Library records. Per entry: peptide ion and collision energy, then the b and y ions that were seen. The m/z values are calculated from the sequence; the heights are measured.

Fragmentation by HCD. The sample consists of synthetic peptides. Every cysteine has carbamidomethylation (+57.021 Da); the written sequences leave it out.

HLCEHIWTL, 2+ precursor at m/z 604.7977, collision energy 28
peak(132.102, 5) (y1)
peak(233.150, 31) (y2)
peak(251.150, 30) (b2)
peak(339.145, 37) (b5^2)
peak(395.687, 42) (b6^2)
peak(419.229, 17) (y3)
peak(488.727, 69) (b7^2)
peak(539.250, 73) (b8^2)
peak(540.224, 20) (b4)
peak(677.282, 67) (b5)
peak(790.366, 100) (b6)
peak(958.445, 17) (y7)
peak(976.446, 16) (b7)
peak(1071.529, 11) (y8)

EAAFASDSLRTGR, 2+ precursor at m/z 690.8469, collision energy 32
peak(175.119, 15) (y1)
peak(201.087, 32) (b2)
peak(232.140, 5) (y2)
peak(272.124, 39) (b3)
peak(333.188, 16) (y3)
peak(345.206, 100) (y6^2)
peak(402.720, 5) (y7^2)
peak(419.193, 12) (b4)
peak(446.236, 4) (y8^2)
peak(481.754, 7) (y9^2)
peak(489.289, 2) (y4)
peak(490.230, 6) (b5)
peak(555.289, 18) (y10^2)
peak(590.807, 27) (y11^2)
peak(602.373, 2) (y5)
peak(626.326, 49) (y12^2)
peak(689.405, 31) (y6)
peak(692.289, 7) (b7)
peak(804.432, 5) (y7)
peak(891.464, 12) (y8)
peak(962.501, 11) (y9)
peak(1048.506, 4) (b10)
peak(1109.570, 6) (y10)
peak(1149.553, 2) (b11)
peak(1180.607, 3) (y11)
peak(1206.575, 9) (b12)

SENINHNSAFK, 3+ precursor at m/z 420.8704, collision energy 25
peak(147.113, 10) (y1)
peak(217.082, 32) (b2)
peak(294.181, 6) (y2)
peak(331.125, 5) (b3)
peak(352.180, 5) (y6^2)
peak(409.201, 26) (y7^2)
peak(444.209, 1) (b4)
peak(452.250, 3) (y4)
peak(465.743, 15) (y8^2)
peak(522.765, 100) (y9^2)
peak(566.293, 7) (y5)
peak(587.286, 17) (y10^2)
peak(703.352, 8) (y6)
peak(817.395, 17) (y7)

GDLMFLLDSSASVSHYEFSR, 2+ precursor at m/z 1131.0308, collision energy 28
peak(175.119, 20) (y1)
peak(262.151, 20) (y2)
peak(286.140, 50) (b3)
peak(409.219, 30) (y3)
peak(417.180, 20) (b4)
peak(538.262, 30) (y4)
peak(564.249, 60) (b5)
peak(677.333, 80) (b6)
peak(701.325, 40) (y5)
peak(790.417, 30) (b7)
peak(792.868, 30) (y14^2)
peak(838.384, 40) (y6)
peak(849.410, 30) (y15^2)
peak(905.444, 20) (b8)
peak(922.944, 50) (y16^2)
peak(925.416, 100) (y7)
peak(988.465, 20) (y17^2)
peak(992.476, 10) (b9)
peak(1024.485, 20) (y8)
peak(1045.007, 30) (y18^2)
peak(1111.517, 70) (y9)
peak(1182.554, 50) (y10)
peak(1269.586, 50) (y11)
peak(1356.618, 80) (y12)
peak(1471.645, 90) (y13)
peak(1584.729, 50) (y14)
peak(1697.813, 10) (y15)

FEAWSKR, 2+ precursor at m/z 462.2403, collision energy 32
peak(175.119, 22) (y1)
peak(277.118, 40) (b2)
peak(288.666, 5) (y4^2)
peak(303.214, 4) (y2)
peak(324.185, 14) (y5^2)
peak(348.155, 8) (b3)
peak(388.706, 6) (y6^2)
peak(390.246, 25) (y3)
peak(576.325, 34) (y4)
peak(647.362, 100) (y5)
peak(776.405, 29) (y6)

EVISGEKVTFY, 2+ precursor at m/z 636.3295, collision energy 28
peak(182.081, 72) (y1)
peak(229.118, 100) (b2)
peak(329.150, 44) (y2)
peak(342.202, 13) (b3)
peak(429.234, 5) (b4)
peak(430.197, 4) (y3)
peak(472.258, 1) (b9^2)
peak(486.256, 2) (b5)
peak(522.274, 8) (y9^2)
peak(529.266, 2) (y4)
peak(615.298, 3) (b6)
peak(657.361, 12) (y5)
peak(743.393, 3) (b7)
peak(786.403, 7) (y6)
peak(842.462, 12) (b8)
peak(843.425, 38) (y7)
peak(930.457, 89) (y8)
peak(943.509, 20) (b9)
peak(1043.541, 46) (y9)
peak(1090.578, 10) (b10)